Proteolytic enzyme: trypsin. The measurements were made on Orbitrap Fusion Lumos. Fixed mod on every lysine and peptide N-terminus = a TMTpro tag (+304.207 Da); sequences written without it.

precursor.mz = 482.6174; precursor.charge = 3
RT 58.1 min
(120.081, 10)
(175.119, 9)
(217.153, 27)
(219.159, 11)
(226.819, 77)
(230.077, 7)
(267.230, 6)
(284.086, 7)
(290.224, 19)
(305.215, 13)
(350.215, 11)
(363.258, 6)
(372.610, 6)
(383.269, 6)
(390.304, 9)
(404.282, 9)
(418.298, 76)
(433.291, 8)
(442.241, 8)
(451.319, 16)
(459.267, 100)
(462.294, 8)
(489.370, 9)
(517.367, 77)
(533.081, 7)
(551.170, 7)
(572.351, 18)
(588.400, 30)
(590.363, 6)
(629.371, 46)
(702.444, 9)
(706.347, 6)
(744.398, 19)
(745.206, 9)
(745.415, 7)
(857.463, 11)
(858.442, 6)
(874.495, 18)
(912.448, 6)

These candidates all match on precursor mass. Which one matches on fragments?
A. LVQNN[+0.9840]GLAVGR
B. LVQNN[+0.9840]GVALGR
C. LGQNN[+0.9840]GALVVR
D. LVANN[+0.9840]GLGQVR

Best fit: D

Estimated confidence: very strong
Peak labels: 175.12 is y1 | 230.08 is int. NN[+0.9840] | 305.22 is whole tag | 390.30 is a1 | 418.30 is b1 | 442.24 is y4-NH3 | 459.27 is y4 | 489.37 is a2 | 517.37 is b2 | 572.35 is y5 | 588.40 is b3 | 629.37 is y6 | 702.44 is b4 | 744.40 is y7 | 857.46 is b6-NH3 | 858.44 is y8 | 874.50 is b6 | 912.45 is y9-NH3